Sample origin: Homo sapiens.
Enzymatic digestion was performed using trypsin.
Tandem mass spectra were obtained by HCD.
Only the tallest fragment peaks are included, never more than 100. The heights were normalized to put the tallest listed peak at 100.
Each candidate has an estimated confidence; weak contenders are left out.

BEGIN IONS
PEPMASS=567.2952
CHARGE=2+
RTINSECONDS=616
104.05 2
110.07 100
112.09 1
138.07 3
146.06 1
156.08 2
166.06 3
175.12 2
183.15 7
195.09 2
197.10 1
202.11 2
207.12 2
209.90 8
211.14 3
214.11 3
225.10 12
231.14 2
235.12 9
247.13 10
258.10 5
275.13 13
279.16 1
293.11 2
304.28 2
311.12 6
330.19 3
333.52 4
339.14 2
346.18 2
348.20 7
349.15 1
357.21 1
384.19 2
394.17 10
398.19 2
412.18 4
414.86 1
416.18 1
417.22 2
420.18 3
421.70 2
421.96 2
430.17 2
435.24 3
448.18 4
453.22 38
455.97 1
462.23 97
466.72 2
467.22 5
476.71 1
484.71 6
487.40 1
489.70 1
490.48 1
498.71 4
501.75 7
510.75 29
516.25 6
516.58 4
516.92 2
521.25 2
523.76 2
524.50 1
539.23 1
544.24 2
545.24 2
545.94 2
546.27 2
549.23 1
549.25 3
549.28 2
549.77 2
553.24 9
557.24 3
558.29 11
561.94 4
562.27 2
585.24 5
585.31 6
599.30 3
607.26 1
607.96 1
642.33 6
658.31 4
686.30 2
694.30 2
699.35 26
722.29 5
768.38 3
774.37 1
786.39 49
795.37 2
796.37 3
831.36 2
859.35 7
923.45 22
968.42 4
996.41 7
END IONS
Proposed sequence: LPHSGGPAAGGGR
Confidence in the match: very strong
Molecular formula: C47H76N18O15 | Calculated mass: 1132.5738 Da | Precursor mass error: +1.8 ppm | Bonds covered: 9 of 12 | From protein: Trinucleotide repeat-containing gene 18 protein (TNRC18, O15417) | Residues: 637-649 | Organism: Homo sapiens | Neutral mass: 1132.576 Da | Stretches of unproven order: P7-A8
Fragment matches:
- H immonium, 110.07
- y_11++, 462.23
- y_10, 786.39
- y_11-H2O++, 453.22
- y_12++, 510.75
- y_9, 699.35
- y_11, 923.45
- int HS, 225.10
- parent-H2O++, 558.29
- int PH, 235.12
- b_3, 348.20
- y_12-H2O++, 501.75
- a_2, 183.15
- y_8, 642.33
- y_7, 585.31
- b_3-H2O, 330.19
- y_10-H2O, 768.38
- b_2, 211.14
- b_4, 435.24
- y_1, 175.12
- b_6, 549.28
- y_4, 346.18
- int HSGG, 339.14
- int PH-CO, 207.12
- y_5, 417.22
- R-NH3 immonium, 112.09
- int HS-CO, 197.10